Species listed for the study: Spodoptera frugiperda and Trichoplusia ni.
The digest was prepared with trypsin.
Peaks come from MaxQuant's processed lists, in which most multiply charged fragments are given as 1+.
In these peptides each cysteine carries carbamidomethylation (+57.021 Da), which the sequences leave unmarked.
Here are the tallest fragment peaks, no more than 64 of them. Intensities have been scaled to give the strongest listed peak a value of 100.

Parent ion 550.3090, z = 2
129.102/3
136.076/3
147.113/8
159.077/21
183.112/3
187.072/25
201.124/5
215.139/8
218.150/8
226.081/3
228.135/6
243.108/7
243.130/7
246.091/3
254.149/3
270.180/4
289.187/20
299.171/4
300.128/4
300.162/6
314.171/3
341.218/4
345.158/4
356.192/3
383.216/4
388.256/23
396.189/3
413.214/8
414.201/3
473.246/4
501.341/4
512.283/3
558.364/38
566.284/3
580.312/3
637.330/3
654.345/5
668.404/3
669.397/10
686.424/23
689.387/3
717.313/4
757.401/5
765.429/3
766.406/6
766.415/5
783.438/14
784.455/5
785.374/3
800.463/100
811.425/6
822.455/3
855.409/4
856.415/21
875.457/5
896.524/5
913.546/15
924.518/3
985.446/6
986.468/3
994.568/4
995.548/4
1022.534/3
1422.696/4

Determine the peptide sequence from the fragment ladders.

Precursor neutral mass is 1098.603 Da (m/z 550.3090, charge state 2+).

y series, read from the C-terminus, beginning at water plus a proton (19.018):
y1 147.113: +128.095 = K
y2 218.150: +71.037 = A
y3 289.187: +71.037 = A
y4 388.256: +99.069 = V
y5 501.341: +113.085 = L/I
y6 558.364: +57.023 = G
y7 686.424: +128.060 = Q
y8 800.463: +114.039 = N
y9 913.546: +113.083 = L/I
How far from the last y ion to MH+? 186.06 = possibly W, or A + D, or E + G (order not shown)

b ladder as read from the N-terminus, with a proton (1.007) as the base:
b 187.072: +186.065 = possibly W, or A + D, or E + G (order not shown)
b 414.201: +227.129 = possibly A + R, or L/I + N, or Q + V (order not shown)
b 811.425: +397.224 = a gap, not read here
Remaining mass between the last b ion and MH+ - H2O: 270.18 = a gap, not read here

Reading, N- to C-terminus: {186.065}LNQGLVAAK (unresolved stretches are given as masses). Leu and Ile weigh the same, so both are written L.

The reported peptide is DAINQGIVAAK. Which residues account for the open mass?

186.065: DA, 186.064 by calculation
The whole peptide comes to 1098.603 Da, against 1098.603 measured.

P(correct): 99%
Fragment ions:
y1-H2O 129.102
y1 147.113
a2 159.077
b2 187.072
y2-NH3 201.124
y2 218.150
int. IN 228.135
int. NQ 243.108
int. GIV 270.180
y3 289.187
int. AIN 299.171
int. GIVA 341.218
int. INQ 356.192
y4 388.256
b4-H2O 396.189
int. INQG 413.214
b4 414.201
y5 501.341
y6 558.364
y7-NH3 669.397
y7 686.424
y8-NH3 783.438
y8 800.463
b8 811.425
y9-NH3 896.524
y9 913.546